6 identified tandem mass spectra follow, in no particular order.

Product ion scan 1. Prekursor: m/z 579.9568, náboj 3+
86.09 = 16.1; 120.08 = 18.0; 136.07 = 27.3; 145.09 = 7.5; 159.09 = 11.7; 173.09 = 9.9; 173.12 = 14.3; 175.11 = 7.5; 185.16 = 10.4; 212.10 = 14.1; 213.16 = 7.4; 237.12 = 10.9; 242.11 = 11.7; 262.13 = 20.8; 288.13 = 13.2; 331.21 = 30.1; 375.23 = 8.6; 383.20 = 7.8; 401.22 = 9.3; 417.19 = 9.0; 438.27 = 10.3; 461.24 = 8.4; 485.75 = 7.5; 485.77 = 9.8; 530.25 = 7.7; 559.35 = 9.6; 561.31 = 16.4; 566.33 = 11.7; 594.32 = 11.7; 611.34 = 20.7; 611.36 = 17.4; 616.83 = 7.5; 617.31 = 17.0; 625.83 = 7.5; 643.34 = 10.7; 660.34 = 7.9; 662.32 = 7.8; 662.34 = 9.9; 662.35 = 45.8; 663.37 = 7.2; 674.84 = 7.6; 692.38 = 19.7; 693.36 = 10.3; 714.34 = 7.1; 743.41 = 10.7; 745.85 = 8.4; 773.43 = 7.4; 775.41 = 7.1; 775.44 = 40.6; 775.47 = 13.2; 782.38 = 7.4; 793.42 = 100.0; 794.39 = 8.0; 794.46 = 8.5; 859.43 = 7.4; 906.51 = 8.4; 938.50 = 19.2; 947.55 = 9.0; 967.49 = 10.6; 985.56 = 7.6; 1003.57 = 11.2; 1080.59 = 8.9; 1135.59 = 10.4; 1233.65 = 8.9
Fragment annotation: 561.31 -> y4, 662.35 -> y5 +T, 775.44 -> y6 +I, 938.50 -> y7 +Y, 625.83 -> y10++ +PNT, 461.24 -> y7-NH3++, 1135.59 -> y9-H2O, 616.83 -> y10-H2O++, 617.31 -> y10-NH3++, 159.09 -> imm(W)
Suggested sequence: ATSIDPNTYITWIDK
Conf.: 99%
Competing matches: n/a
Elemental formula: C79H120N18O26 | Matched intensity: 21%

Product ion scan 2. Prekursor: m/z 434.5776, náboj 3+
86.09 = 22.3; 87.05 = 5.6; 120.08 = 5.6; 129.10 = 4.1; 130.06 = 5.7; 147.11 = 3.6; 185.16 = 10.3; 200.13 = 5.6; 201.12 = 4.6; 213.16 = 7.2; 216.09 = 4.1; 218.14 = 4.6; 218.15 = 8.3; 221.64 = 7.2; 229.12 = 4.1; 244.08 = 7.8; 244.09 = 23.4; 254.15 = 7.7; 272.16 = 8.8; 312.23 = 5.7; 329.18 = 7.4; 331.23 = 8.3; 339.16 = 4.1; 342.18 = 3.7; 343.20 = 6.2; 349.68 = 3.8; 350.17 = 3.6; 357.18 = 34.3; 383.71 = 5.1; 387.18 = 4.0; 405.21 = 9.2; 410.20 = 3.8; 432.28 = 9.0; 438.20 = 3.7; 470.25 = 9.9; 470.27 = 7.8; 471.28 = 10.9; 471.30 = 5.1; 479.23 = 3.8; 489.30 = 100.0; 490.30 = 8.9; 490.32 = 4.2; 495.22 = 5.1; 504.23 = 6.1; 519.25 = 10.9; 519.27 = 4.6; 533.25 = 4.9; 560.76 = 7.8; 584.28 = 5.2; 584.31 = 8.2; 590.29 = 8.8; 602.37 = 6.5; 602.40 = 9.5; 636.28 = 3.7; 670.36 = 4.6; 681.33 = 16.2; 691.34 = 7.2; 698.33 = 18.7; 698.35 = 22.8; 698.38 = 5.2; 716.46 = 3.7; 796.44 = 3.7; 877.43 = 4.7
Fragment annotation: 405.21 -> y3 +TER, 519.25 -> y4 +N, 590.29 -> y5 +A, 691.34 -> y6 +T, 877.43 -> y7 +W, 213.16 -> b2 +VI, 312.23 -> b3 +V, 86.09 -> imm(L/I), 87.05 -> imm(N)
Suggested sequence: VIVLWTANTER
Conf.: 90%
Competing matches: n/a
Elemental formula: C59H96N16O17 | Matched intensity: 14%

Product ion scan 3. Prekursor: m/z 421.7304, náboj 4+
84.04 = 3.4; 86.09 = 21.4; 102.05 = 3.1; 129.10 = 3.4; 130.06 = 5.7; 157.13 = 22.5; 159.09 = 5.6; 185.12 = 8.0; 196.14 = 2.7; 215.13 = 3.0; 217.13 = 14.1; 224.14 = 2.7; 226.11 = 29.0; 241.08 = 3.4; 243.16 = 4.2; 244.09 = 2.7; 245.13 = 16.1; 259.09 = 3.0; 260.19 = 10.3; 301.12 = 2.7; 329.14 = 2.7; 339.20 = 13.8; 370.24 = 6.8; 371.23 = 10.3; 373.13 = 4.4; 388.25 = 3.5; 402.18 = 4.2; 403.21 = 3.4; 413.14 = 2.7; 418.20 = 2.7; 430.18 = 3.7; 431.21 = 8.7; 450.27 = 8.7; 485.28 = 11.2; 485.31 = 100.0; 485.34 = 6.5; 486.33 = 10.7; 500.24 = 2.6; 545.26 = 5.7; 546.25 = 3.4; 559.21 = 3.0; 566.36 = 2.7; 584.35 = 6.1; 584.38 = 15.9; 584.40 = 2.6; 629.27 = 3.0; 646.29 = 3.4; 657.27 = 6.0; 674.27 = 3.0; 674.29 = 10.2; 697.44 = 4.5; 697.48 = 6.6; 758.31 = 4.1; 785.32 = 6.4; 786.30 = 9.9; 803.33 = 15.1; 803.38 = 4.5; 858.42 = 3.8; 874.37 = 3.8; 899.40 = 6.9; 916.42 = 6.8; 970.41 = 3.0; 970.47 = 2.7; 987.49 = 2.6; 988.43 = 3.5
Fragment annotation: 388.25 -> y3 +QIK, 485.31 -> y4 +P, 243.16 -> y4++, 584.38 -> y5 +V, 370.24 -> y3-H2O, 371.23 -> y3-NH3, 431.21 -> int(PFW), 559.21 -> int(WNEE), 674.29 -> int(PFWNE), 803.33 -> int(PFWNEE), 102.05 -> imm(E)
Suggested sequence: ALPFWNEEIVPQIK
Conf.: 90%
Competing matches: n/a
Elemental formula: C81H122N18O21 | Matched intensity: 35%

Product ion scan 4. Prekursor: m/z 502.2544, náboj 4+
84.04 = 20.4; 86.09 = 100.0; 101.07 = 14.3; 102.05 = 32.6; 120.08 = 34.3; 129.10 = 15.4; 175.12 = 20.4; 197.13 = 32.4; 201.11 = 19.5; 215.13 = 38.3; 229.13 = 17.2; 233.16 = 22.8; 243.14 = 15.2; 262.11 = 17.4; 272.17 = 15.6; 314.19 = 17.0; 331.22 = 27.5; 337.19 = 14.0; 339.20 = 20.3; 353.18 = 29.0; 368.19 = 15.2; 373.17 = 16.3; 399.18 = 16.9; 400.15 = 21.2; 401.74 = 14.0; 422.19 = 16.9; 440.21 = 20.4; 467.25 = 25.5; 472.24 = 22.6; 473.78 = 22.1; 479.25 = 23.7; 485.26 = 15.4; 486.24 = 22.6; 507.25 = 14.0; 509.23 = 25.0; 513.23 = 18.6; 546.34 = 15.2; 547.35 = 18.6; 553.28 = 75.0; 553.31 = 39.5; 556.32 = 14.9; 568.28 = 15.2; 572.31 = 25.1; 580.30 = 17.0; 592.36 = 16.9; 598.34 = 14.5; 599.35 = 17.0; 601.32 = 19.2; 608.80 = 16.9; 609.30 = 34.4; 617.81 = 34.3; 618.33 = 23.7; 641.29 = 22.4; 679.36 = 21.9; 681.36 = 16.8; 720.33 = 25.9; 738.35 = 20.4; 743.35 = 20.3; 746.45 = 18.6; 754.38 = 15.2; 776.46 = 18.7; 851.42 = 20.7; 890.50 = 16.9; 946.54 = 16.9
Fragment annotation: 175.12 -> y1 +R, 331.22 -> y2 +R, 401.74 -> y7++, 467.25 -> y8++ +M, 553.28 -> y10++ +TA, 617.81 -> y11++ +E, 243.14 -> b2 +EI, 485.26 -> y4-H2O, 486.24 -> y4-NH3, 598.34 -> y5-H2O, 608.80 -> y11-H2O++, 609.30 -> y11-NH3++, 353.18 -> b3-H2O, 440.21 -> b4-H2O, 641.29 -> b6-H2O, 754.38 -> b7-H2O, 102.05 -> a1, 86.09 -> imm(L/I)
Suggested sequence: EIQSSNLETAMSVIGDRR
Conf.: 90%
Competing matches: n/a
Elemental formula: C81H140N26O31S | Matched intensity: 37%

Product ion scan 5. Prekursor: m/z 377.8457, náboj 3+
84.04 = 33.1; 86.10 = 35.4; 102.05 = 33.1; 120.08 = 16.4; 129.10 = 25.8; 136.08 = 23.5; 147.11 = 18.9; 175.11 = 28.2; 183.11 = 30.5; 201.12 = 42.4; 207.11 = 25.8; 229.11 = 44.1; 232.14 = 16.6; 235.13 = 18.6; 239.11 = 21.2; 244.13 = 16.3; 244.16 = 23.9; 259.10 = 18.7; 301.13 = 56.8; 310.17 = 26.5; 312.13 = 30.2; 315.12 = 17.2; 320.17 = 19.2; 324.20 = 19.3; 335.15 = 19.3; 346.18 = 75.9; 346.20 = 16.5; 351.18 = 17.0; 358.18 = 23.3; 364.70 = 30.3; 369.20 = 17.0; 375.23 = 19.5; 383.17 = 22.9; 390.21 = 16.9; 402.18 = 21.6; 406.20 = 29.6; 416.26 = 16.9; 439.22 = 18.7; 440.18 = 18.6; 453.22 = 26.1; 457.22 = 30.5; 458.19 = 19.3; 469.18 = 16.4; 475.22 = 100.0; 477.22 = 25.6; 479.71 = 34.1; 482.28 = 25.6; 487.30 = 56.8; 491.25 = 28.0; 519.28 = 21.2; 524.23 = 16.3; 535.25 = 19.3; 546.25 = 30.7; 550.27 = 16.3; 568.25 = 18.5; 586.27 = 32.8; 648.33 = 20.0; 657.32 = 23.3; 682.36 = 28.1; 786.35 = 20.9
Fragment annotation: 232.14 -> y2 +GR, 346.18 -> y3 +N, 475.22 -> y4 +E, 546.25 -> y5 +A, 229.11 -> b2 +EV, 586.27 -> b5 +VEE, 657.32 -> b6 +A, 786.35 -> b7 +E, 457.22 -> y4-H2O, 458.19 -> y4-NH3, 310.17 -> b3-H2O, 439.22 -> b4-H2O, 568.25 -> b5-H2O, 102.05 -> a1, 201.12 -> a2, 84.04 -> imm(E-H2O)
Suggested sequence: EVVEEAENGR
Conf.: 99%
Competing matches: n/a
Elemental formula: C45H74N14O20 | Matched intensity: 35%

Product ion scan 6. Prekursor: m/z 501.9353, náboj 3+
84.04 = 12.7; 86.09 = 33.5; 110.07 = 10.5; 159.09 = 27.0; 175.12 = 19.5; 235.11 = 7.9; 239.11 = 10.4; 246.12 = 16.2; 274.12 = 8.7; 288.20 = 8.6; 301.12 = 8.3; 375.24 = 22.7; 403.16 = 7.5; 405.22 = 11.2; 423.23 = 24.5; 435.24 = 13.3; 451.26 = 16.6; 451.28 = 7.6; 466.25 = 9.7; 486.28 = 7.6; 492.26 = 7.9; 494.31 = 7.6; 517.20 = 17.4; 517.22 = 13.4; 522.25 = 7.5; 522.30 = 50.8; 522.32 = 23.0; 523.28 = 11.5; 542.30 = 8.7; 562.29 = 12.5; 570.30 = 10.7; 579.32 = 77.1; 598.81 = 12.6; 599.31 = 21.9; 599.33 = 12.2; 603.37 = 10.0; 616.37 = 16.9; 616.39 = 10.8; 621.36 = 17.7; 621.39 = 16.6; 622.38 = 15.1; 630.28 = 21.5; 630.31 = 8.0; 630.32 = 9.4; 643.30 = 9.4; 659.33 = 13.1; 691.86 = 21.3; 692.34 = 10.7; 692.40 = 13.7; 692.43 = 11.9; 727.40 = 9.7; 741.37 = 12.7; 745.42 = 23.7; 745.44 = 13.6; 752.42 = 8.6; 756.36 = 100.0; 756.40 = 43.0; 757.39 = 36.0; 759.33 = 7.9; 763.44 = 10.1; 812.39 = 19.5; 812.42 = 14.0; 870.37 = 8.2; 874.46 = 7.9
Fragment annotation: 175.12 -> y1 +R, 288.20 -> y2 +L, 451.26 -> y3 +Y, 579.32 -> y4 +Q, 692.40 -> y5 +L, 763.44 -> y6 +A, 466.25 -> b5, 741.37 -> b7 +FQ, 812.39 -> b8 +A, 562.29 -> y4-NH3, 874.46 -> y7-NH3, 86.09 -> imm(L/I)
Suggested sequence: ATGHVFQALQYLR
Conf.: 99%
Competing matches: n/a
Elemental formula: C69H106N20O18 | Matched intensity: 22%

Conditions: Sampled organism(s): Homo sapiens. Proteolytic enzyme: trypsin. Acquisition instrument: TripleTOF 5600.